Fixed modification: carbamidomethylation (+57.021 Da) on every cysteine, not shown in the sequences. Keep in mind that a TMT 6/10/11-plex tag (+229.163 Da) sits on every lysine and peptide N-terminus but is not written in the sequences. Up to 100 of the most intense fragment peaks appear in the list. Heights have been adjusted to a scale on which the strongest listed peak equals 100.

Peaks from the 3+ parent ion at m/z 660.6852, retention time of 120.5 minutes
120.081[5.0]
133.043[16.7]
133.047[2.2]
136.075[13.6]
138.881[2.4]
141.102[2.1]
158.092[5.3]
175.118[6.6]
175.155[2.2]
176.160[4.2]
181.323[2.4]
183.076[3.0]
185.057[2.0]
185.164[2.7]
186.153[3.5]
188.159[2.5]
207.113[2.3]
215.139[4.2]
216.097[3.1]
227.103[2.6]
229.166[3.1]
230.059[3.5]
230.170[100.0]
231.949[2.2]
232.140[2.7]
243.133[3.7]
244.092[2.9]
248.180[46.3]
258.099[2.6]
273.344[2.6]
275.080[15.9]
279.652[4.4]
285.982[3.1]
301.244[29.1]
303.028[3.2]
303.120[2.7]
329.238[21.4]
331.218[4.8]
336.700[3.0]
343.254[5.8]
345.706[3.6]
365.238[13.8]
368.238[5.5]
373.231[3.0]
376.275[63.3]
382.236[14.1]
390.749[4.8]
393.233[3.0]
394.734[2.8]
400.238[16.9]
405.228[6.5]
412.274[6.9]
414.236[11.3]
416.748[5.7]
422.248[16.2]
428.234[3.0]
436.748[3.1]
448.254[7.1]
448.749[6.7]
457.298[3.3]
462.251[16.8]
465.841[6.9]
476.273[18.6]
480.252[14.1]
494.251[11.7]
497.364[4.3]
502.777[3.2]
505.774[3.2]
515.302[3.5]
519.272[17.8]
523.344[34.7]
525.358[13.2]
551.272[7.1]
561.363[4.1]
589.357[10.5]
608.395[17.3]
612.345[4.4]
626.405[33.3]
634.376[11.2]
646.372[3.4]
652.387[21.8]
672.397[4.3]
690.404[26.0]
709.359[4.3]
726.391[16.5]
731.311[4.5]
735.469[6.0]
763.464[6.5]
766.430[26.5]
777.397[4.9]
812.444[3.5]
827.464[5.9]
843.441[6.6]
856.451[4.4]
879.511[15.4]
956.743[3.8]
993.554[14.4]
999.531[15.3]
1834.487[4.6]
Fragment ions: y1 +K 376.275, y2 +F 523.344, y3 +E 652.387, y4 +N 766.430, y5 +L 879.511, y6 +N 993.554, b1 +V 329.238, b2 +M[Oxidation] 476.273, b3 +I 589.357, b4 +T 690.404, b5 +H 827.464, b5++ 414.236, b6++ +C 494.251, b7++ +N 551.272, y3-H2O 634.376, b2-CH4SO 412.274, b3-CH4SO 525.358, b4-CH4SO 626.405, b4-H2O 672.397, b5-CH4SO 763.464, b5-H2O++ 405.228, a1 301.244, a3 561.363, immonium F 120.081, immonium C(cam) 133.043, whole tag 230.170
Match: VM[Oxidation]ITHCNLNEFK (almost certain, 99%)
Chemical formula: C81[13C]8H144N20[15N]2O24S2
Monoisotopic mass: 1979.0374 Da
Bonds covered: 11 of 11
Protein: N-acetylgalactosaminyltransferase 7 (GALNT7, Q86SF2)
Position in protein: 595-606
Taxon: Homo sapiens
Precursor neutral mass: 1979.034 Da

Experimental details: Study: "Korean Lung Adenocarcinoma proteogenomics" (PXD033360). The sample was taken from Homo sapiens. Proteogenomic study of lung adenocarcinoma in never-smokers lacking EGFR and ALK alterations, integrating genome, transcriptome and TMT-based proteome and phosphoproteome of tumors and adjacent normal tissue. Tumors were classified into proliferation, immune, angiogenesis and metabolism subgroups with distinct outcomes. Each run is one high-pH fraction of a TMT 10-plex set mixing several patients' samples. The sample: material: lung tissue; clinical group: never-smoker lung adenocarcinoma without EGFR or ALK alteration; extract: tryptic peptides, high-pH reversed-phase fraction, global proteome; fraction: 6. The protein sample was treated with trypsin for digestion. Instrument used: Q Exactive. Fragmentation used: HCD.